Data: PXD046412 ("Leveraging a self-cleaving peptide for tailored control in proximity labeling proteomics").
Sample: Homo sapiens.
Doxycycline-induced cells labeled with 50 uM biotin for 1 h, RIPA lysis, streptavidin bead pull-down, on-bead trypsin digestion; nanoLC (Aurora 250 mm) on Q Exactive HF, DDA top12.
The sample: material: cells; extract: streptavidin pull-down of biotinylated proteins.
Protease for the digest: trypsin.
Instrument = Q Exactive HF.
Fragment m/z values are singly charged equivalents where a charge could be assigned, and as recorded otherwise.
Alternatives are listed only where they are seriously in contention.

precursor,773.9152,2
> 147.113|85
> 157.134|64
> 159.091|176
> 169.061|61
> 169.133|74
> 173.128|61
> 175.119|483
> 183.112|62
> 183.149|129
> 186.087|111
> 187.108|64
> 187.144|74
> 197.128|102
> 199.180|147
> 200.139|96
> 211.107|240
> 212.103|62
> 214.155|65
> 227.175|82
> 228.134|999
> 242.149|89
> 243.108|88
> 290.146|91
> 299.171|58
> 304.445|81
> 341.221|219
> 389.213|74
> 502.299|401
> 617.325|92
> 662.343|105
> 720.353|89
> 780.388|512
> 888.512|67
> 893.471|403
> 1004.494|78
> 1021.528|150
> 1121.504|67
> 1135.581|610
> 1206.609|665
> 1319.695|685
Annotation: 175.119 y1 +R; 290.146 y2 +D; 389.213 y3 +V; 502.299 y4 +L; 617.325 y5 +D; 780.388 y6 +Y; 893.471 y7 +I; 1021.528 y8 +Q; 1135.581 y9 +N; 1206.609 y10 +A; 1319.695 y11 +L; 228.134 b2 +VQ; 341.221 b3 +L; 1004.494 y8-NH3; 211.107 b2-NH3; 200.139 a2; 186.087 int. AN; 214.155 int. QL-CO; 242.149 int. QL; 243.108 int. NQ; 299.171 int. LAN
Best hit: VQLANQIYDLVDR
Confidence: confident
Elemental formula: C68H111N19O22; Theoretical neutral mass: 1545.8151 Da; Mass error: +0.5 ppm; Bond coverage: 11 of 12; Protein: Inhibitor of growth protein 3 (ING3, Q9NXR8); Taxon: Homo sapiens; Observed mass: 1545.816 Da; Residues whose order the peaks leave open: V1-Q2